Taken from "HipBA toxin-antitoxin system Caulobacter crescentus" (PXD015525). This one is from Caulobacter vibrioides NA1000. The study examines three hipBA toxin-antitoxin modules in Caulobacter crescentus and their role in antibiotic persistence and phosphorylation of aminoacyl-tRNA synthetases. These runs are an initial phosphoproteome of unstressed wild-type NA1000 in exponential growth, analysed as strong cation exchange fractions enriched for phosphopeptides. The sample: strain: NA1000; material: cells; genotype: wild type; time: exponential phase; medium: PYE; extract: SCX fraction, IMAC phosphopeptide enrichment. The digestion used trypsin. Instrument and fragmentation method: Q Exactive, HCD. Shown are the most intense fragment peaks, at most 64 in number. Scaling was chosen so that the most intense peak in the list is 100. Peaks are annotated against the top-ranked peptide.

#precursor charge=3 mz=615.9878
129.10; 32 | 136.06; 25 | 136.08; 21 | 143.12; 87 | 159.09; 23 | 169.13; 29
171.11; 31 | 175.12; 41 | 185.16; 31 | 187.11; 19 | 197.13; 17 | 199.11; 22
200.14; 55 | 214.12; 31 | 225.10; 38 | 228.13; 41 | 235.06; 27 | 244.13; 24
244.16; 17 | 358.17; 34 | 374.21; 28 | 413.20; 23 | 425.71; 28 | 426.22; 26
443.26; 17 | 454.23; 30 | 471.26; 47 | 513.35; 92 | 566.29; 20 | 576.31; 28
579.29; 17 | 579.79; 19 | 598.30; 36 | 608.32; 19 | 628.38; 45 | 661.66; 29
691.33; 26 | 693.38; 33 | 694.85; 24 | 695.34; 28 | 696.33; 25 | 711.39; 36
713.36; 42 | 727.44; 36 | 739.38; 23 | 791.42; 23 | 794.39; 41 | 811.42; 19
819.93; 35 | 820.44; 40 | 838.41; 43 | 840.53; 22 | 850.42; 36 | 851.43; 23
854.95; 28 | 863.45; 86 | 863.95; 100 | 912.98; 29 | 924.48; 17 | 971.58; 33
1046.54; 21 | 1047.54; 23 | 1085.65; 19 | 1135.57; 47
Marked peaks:
* 576.31 = y5
* 691.33 = y6 +D
* 838.41 = y7 +F
* 1135.57 = y10 +PTV
* 811.42 = y14^2
* 854.95 = y15^2 +S
* 225.10 = b2 +HS
* 598.30 = b5 +PYL
* 711.39 = b6 +L
* 850.42 = b15^2
* 129.10 = y1-H2O
* 693.38 = b6-H2O
* 136.08 = Y immonium
Top hit: HSPYLLPTVFDASDRK
ID confidence: high
Molecular formula: C84H128N22O25
Precursor error: -0.3 ppm
Matched intensity: 20%
Backbone bonds with an ion: 8 of 15
Protein match: ABC transporter, periplasmic component (CCNA_02275, A0A0H3C9E9)